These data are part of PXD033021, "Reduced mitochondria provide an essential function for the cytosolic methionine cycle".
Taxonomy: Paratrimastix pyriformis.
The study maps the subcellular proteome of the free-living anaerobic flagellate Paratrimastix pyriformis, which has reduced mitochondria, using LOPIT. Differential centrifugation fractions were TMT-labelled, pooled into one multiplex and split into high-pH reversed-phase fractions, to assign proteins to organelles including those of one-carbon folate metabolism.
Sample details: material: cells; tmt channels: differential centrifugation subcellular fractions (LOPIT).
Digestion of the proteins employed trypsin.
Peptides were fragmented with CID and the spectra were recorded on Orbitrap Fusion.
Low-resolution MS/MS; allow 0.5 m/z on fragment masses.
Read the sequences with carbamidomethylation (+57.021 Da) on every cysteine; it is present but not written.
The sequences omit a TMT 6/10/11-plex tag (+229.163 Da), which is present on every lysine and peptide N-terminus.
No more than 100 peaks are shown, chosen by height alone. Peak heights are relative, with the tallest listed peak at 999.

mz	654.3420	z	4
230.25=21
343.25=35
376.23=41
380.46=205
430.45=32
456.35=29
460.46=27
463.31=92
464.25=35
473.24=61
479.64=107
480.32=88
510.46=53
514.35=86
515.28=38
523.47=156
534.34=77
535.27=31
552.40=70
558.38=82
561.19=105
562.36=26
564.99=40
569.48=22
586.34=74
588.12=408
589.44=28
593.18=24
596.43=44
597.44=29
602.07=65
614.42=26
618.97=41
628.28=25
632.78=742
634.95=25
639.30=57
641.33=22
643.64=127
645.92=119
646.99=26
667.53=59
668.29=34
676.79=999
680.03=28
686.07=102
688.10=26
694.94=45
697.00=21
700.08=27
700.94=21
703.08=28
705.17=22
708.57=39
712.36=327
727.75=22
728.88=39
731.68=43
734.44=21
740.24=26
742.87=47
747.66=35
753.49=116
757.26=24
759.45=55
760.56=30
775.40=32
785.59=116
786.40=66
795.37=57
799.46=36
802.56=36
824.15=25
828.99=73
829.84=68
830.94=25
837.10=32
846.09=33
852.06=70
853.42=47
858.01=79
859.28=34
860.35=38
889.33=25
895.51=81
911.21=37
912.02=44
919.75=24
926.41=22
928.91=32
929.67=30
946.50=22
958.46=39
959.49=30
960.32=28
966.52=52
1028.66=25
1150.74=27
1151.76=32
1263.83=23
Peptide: GAELMAGVSFAPTSFCPQASK
How sure: 0.99
Mods: only the fixed ones
Calculated monoisotopic mass: 2613.3337 Da
Mass error: +2.0 ppm
Share of listed intensity explained: 48%
Backbone bonds with an ion: 9 of 20
Protein: Cell wall regulatory locus protein (PAPYR_3051, A0ABQ8UNN9)
Protein's organism: Paratrimastix pyriformis
Precursor neutral mass: 2613.339 Da
Fragment assignments: 376.23 = y1; 380.46 = y5^2; 463.31 = y2; 464.25 = y2 isotope; 523.47 = b9^2; 534.34 = y3; 535.27 = y3 isotope; 588.12 = b10-H2O^2; 632.78 = b11^2; 676.79 = y10^2; 712.36 = y11^2; 759.45 = y5; 760.56 = y5 isotope; 785.59 = y12^2; 802.56 = b6; 958.46 = b8; 959.49 = b8 isotope